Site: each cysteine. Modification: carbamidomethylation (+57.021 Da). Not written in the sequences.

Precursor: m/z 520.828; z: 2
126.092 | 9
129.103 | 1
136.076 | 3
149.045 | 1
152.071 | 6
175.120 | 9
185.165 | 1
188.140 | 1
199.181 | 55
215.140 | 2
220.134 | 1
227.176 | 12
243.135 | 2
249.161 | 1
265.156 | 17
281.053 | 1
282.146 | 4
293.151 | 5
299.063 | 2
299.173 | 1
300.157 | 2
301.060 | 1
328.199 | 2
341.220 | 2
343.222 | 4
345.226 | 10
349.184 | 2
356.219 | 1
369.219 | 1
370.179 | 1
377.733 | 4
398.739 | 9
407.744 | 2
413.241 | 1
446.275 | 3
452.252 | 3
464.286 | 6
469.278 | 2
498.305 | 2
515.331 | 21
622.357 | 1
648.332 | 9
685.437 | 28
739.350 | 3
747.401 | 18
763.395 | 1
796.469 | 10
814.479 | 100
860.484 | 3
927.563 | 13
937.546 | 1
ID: ELLK(ac)LGK(ac)R - very likely, 85%; alternatively LELK(ac)LGK(ac)R - long shot, 5%
Two adjacent residues could be the other way round.
Molecular formula: C47H85N13O13
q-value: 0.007
Source protein: Kexin (KEX2, P13134)
Protein positions: 73-80
Taxon: Saccharomyces cerevisiae
Precursor neutral mass: 1039.641 Da
Residues the ladder does not order: E1-L2, L5-G6
Peak annotations (top candidate):
* 126.092 = imm K(ac)-NH3
* 175.120 = y1
* 215.140 = a2
* 243.135 = b2
* 328.199 = y2-NH3
* 341.220 = int K(ac)LG
* 343.222 = y5++
* 345.226 = y2
* 356.219 = b3
* 498.305 = y4-NH3
* 515.331 = y4
* 685.437 = y5

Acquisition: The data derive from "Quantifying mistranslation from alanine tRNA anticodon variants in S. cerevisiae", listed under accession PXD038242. Material from Saccharomyces cerevisiae was analysed. Bead-beating lysis, reduction/alkylation, LysC digestion (or Sulfo-NHS acetylation plus trypsin for Lys variants), C18 stage-tip desalting; C18 nanoLC 95-min gradient, Orbitrap Eclipse data-dependent HCD MS/MS. The sample: material: cells; medium: medium lacking leucine and uracil. The digesting enzyme was trypsin. Fragmentation by HCD; spectra measured on Orbitrap Eclipse.